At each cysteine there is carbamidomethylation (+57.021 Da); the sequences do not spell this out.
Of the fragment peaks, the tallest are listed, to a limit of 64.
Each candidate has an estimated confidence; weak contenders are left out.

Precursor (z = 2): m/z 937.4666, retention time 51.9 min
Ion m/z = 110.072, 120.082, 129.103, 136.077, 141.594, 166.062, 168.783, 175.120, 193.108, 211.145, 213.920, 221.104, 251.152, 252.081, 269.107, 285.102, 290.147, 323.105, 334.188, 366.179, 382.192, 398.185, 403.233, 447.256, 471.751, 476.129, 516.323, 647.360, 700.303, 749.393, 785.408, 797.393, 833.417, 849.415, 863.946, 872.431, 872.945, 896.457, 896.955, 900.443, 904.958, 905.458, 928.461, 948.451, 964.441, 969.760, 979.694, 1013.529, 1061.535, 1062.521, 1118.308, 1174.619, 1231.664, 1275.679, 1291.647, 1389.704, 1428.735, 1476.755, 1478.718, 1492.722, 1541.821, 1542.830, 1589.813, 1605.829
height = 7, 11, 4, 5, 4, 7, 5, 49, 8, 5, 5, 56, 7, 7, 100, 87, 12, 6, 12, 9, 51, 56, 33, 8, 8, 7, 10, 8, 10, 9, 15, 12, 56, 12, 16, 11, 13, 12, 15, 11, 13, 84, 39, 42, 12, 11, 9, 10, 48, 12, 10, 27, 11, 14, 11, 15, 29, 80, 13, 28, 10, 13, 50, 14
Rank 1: M[+15.9949]HLSNTLLDGEMIIDR
Match probability: 99%
Other possibilities: nothing close
PTMs: oxidation on M1
Formula: C78H132N22O27S2
Calculated mass: 1872.9074 Da
Intensity explained: 54%
Bonds covered: 14 of 15
From protein: mRNA-capping enzyme (RNGTT, O60942)
Location: 335-350
Taxon: Homo sapiens
Measured neutral mass: 1872.919 Da
Residues whose order the peaks leave open: G10-E11
Explained peaks: 175.12 y1 +R, 290.15 y2 +D, 403.23 y3 +I, 516.32 y4 +I, 647.36 y5 +M, 833.42 y7 +GE, 948.45 y8 +D, 1061.54 y9 +L, 1174.62 y10 +L, 1275.68 y11 +T, 1389.70 y12 +N, 1476.76 y13 +S, 1589.81 y14 +L, 863.95 y15²⁺ +H, 285.10 b2 +M[+15.9949]H, 398.19 b3 +L, 700.30 b6 +SNT, 221.10 b2-CH4SO, 334.19 b3-CH4SO, 749.39 b7-CH4SO, 928.46 precursor-H2O²⁺, 251.15 internal HL, 110.07 Imm-H

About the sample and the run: Source organism: Homo sapiens. Peptides were generated by digestion with trypsin. Peptide fragmentation: HCD.